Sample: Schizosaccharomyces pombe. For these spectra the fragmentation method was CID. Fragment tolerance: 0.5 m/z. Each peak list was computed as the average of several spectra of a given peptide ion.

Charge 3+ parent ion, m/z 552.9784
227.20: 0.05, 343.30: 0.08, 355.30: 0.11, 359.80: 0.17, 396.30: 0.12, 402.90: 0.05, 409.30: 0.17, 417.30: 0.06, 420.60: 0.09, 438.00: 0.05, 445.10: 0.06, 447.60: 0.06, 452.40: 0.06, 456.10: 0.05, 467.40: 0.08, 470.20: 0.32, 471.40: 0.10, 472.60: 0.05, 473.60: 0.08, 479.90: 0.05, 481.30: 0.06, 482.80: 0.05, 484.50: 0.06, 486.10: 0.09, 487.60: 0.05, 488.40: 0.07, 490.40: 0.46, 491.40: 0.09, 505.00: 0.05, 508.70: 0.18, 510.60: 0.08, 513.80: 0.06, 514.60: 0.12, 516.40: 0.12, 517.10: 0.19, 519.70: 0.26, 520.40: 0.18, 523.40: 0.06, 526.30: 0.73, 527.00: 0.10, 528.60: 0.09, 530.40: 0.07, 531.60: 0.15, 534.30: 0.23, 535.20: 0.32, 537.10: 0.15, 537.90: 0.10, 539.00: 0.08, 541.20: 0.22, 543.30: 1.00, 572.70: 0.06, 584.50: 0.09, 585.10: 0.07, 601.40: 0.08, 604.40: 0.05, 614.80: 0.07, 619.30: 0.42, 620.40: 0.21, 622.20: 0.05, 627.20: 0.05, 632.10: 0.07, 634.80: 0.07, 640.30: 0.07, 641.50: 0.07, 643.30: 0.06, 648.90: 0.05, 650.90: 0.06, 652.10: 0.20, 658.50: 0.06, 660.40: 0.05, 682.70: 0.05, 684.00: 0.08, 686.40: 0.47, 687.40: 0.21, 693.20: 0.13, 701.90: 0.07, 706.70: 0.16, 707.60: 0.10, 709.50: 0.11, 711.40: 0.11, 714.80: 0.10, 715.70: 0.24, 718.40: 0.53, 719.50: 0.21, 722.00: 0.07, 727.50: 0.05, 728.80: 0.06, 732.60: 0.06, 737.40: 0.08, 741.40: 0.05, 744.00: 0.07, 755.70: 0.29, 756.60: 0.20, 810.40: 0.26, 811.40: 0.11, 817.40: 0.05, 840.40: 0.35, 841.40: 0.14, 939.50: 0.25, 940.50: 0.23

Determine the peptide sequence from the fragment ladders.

Precursor record: m/z 552.9784 | charge 3+ | neutral mass 1655.913 Da.

y ladder as read from the C-terminus, with water plus a proton (19.018) as the base:
y ion 343.30: +324.28 = a stretch that the mass alone does not identify
y ion 490.40: +147.10 = F
y ion 619.30: +128.90 = E
y ion 718.40: +99.10 = V
y ion 817.40: +99.00 = V
From the end of the y ladder to the whole peptide (MH+): 839.52 = a stretch that the mass alone does not identify

b series, N-terminal end first, starting from the mass of a proton (1.007):
b2 227.20: +226.19 = maybe E + P, or L/I + L/I; order not shown
b3 355.30: +128.10 = K/Q
b4 452.40: +97.10 = P
b6 640.30: +187.90 = maybe G + M, or S + T; order not shown
b7 711.40: +71.10 = A
b8 840.40: +129.00 = E
b9 939.50: +99.10 = V

So far the sequence reads [gap 226.19](K/Q)P[gap 187.90]AEVVEF[gap 324.28], with masses in place of the unread parts.

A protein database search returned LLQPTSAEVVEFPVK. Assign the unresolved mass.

LL weighs 226.168, for the gap of 226.19.
TS weighs 188.080, for the gap of 187.90.
PVK weighs 324.216, for the gap of 324.28.
Its calculated mass is 1655.913 Da, and the precursor gives 1655.913.

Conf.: 99%
Assigned peaks:
mz,ion
227.20,b2
343.30,y3
355.30,b3
359.80,y6²⁺
409.30,y7²⁺
452.40,b4
470.20,b9²⁺
490.40,y4
491.40,y4+i
519.70,b10²⁺
584.50,b11²⁺
619.30,y5
620.40,y5+i
640.30,b6
652.10,y12²⁺
711.40,b7
718.40,y6
719.50,y6+i
817.40,y7
840.40,b8
841.40,b8+i
939.50,b9